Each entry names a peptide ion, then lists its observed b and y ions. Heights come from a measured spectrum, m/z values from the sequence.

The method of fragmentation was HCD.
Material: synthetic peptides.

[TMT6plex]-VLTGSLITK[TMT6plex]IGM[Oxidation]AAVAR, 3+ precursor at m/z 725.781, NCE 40
- m_z 329.239, RelativeIntensity 1000, id b(1)
- m_z 175.119, RelativeIntensity 943, id y(1)
- m_z 442.323, RelativeIntensity 514, id b(2)
- m_z 686.452, RelativeIntensity 514, id b(9)^2+
- m_z 687.424, RelativeIntensity 514, id b(5)
- m_z 800.508, RelativeIntensity 486, id b(6)
- m_z 487.299, RelativeIntensity 286, id y(5)
- m_z 600.392, RelativeIntensity 257, id b(4)
- m_z 913.592, RelativeIntensity 257, id b(7)
- m_z 543.370, RelativeIntensity 229, id b(3)
- m_z 771.505, RelativeIntensity 229, id b(11)^2+
- m_z 742.994, RelativeIntensity 200, id b(10)^2+
- m_z 416.262, RelativeIntensity 143, id y(4)
- m_z 246.156, RelativeIntensity 114, id y(2)
- m_z 1014.640, RelativeIntensity 114, id b(8)
- m_z 345.224, RelativeIntensity 86, id y(3)
- m_z 691.356, RelativeIntensity 57, id y(7)
- m_z 880.541, RelativeIntensity 57, id b(13)^2+
- m_z 916.060, RelativeIntensity 57, id b(14)^2+
- m_z 924.053, RelativeIntensity 57, id y(16)^2+
- m_z 804.440, RelativeIntensity 29, id y(8)
- m_z 845.023, RelativeIntensity 29, id b(12)^2+
- m_z 867.511, RelativeIntensity 29, id y(15)^2+

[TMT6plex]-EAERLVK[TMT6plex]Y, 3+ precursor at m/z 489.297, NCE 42
- m_z 539.339, RelativeIntensity 1000, id y(2)
- m_z 559.292, RelativeIntensity 531, id b(3)
- m_z 358.200, RelativeIntensity 521, id b(4)^2+
- m_z 430.250, RelativeIntensity 521, id b(2)
- m_z 638.407, RelativeIntensity 490, id y(3)
- m_z 359.213, RelativeIntensity 458, id b(1)
- m_z 751.492, RelativeIntensity 292, id y(4)
- m_z 715.394, RelativeIntensity 177, id b(4)
- m_z 454.300, RelativeIntensity 135, id y(5)^2+
- m_z 182.081, RelativeIntensity 125, id y(1)
- m_z 554.340, RelativeIntensity 125, id y(7)^2+
- m_z 927.546, RelativeIntensity 115, id b(6)
- m_z 414.742, RelativeIntensity 94, id b(5)^2+
- m_z 828.478, RelativeIntensity 94, id b(5)
- m_z 464.277, RelativeIntensity 31, id b(6)^2+

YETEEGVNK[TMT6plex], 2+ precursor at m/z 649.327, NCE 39
- m_z 490.319, RelativeIntensity 1000, id y(2)
- m_z 646.409, RelativeIntensity 840, id y(4)
- m_z 293.113, RelativeIntensity 530, id b(2)
- m_z 775.451, RelativeIntensity 440, id y(5)
- m_z 376.276, RelativeIntensity 430, id y(1)
- m_z 589.387, RelativeIntensity 200, id y(3)
- m_z 394.161, RelativeIntensity 160, id b(3)
- m_z 904.494, RelativeIntensity 160, id y(6)
- m_z 1005.541, RelativeIntensity 140, id y(7)

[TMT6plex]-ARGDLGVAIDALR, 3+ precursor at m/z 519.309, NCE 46
- m_z 175.119, RelativeIntensity 1000, id y(1)
- m_z 315.182, RelativeIntensity 380, id b(4)^2+
- m_z 359.240, RelativeIntensity 330, id y(3)
- m_z 485.288, RelativeIntensity 180, id b(8)^2+
- m_z 599.343, RelativeIntensity 150, id b(10)^2+
- m_z 400.235, RelativeIntensity 120, id b(6)^2+
- m_z 474.267, RelativeIntensity 120, id y(4)
- m_z 449.769, RelativeIntensity 110, id b(7)^2+
- m_z 658.388, RelativeIntensity 110, id y(6)
- m_z 301.207, RelativeIntensity 100, id b(1)
- m_z 587.351, RelativeIntensity 70, id y(5)
- m_z 799.462, RelativeIntensity 60, id b(6)
- m_z 814.478, RelativeIntensity 60, id y(8)
- m_z 229.158, RelativeIntensity 50, id b(2)^2+
- m_z 288.203, RelativeIntensity 40, id y(2)
- m_z 629.357, RelativeIntensity 40, id b(4)
- m_z 927.562, RelativeIntensity 40, id y(9)
- m_z 898.531, RelativeIntensity 30, id b(7)
- m_z 969.568, RelativeIntensity 30, id b(8)
- m_z 541.830, RelativeIntensity 20, id b(9)^2+
- m_z 1099.611, RelativeIntensity 20, id y(11)

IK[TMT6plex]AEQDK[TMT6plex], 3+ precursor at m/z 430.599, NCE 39
- m_z 376.276, RelativeIntensity 1000, id y(1)
- m_z 491.303, RelativeIntensity 760, id y(2)
- m_z 471.349, RelativeIntensity 670, id b(2)
- m_z 619.361, RelativeIntensity 480, id y(3)
- m_z 542.386, RelativeIntensity 390, id b(3)
- m_z 588.853, RelativeIntensity 210, id y(6)^2+
- m_z 671.429, RelativeIntensity 130, id b(4)
- m_z 819.441, RelativeIntensity 90, id y(5)

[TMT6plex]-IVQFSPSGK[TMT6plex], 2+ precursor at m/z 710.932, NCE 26
- m_z 343.254, RelativeIntensity 1000, id b(1)
- m_z 617.382, RelativeIntensity 990, id y(4)
- m_z 1078.609, RelativeIntensity 990, id y(8)
- m_z 442.323, RelativeIntensity 770, id b(2)
- m_z 704.414, RelativeIntensity 770, id y(5)
- m_z 851.482, RelativeIntensity 670, id y(6)
- m_z 570.381, RelativeIntensity 650, id b(3)
- m_z 804.482, RelativeIntensity 650, id b(5)
- m_z 979.541, RelativeIntensity 630, id y(7)
- m_z 717.450, RelativeIntensity 510, id b(4)
- m_z 376.276, RelativeIntensity 110, id y(1)
- m_z 433.297, RelativeIntensity 110, id y(2)
- m_z 988.567, RelativeIntensity 60, id b(7)
- m_z 520.329, RelativeIntensity 40, id y(3)
- m_z 1045.588, RelativeIntensity 40, id b(8)
- m_z 309.195, RelativeIntensity 20, id y(4)^2+

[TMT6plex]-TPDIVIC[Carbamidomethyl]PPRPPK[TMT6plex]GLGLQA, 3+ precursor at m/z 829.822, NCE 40
- m_z 331.218, RelativeIntensity 1000, id b(1)
- m_z 543.298, RelativeIntensity 850, id b(3)
- m_z 1109.688, RelativeIntensity 560, id y(9)
- m_z 656.382, RelativeIntensity 500, id b(4)
- m_z 755.450, RelativeIntensity 490, id b(5)
- m_z 1459.895, RelativeIntensity 360, id y(12)
- m_z 1079.124, RelativeIntensity 290, id y(18)^2+
- m_z 868.534, RelativeIntensity 230, id b(6)
- m_z 730.451, RelativeIntensity 200, id y(12)^2+
- m_z 1028.565, RelativeIntensity 190, id b(7)
- m_z 973.085, RelativeIntensity 180, id y(16)^2+
- m_z 1619.925, RelativeIntensity 180, id y(13)
- m_z 810.466, RelativeIntensity 150, id y(13)^2+
- m_z 867.008, RelativeIntensity 140, id y(14)^2+
- m_z 916.543, RelativeIntensity 120, id y(15)^2+
- m_z 1012.635, RelativeIntensity 100, id y(8)
- m_z 1733.009, RelativeIntensity 100, id y(14)
- m_z 555.348, RelativeIntensity 70, id y(9)^2+
- m_z 689.889, RelativeIntensity 70, id b(10)^2+
- m_z 1030.598, RelativeIntensity 60, id y(17)^2+
- m_z 218.114, RelativeIntensity 40, id y(2)
- m_z 1832.078, RelativeIntensity 40, id y(15)

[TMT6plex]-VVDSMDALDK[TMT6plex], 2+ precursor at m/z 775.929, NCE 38
- m_z 376.276, RelativeIntensity 1000, id y(1)
- m_z 329.239, RelativeIntensity 660, id b(1)
- m_z 543.334, RelativeIntensity 640, id b(3)
- m_z 876.433, RelativeIntensity 410, id b(6)
- m_z 675.424, RelativeIntensity 390, id y(4)
- m_z 428.307, RelativeIntensity 240, id b(2)
- m_z 491.303, RelativeIntensity 210, id y(2)
- m_z 1008.523, RelativeIntensity 210, id y(7)
- m_z 630.366, RelativeIntensity 150, id b(4)
- m_z 947.471, RelativeIntensity 150, id b(7)
- m_z 1175.582, RelativeIntensity 150, id b(9)
- m_z 1222.619, RelativeIntensity 140, id y(9)
- m_z 604.387, RelativeIntensity 120, id y(3)
- m_z 790.451, RelativeIntensity 90, id y(5)
- m_z 1123.550, RelativeIntensity 90, id y(8)
- m_z 761.406, RelativeIntensity 60, id b(5)
- m_z 1060.555, RelativeIntensity 60, id b(8)
- m_z 921.491, RelativeIntensity 50, id y(6)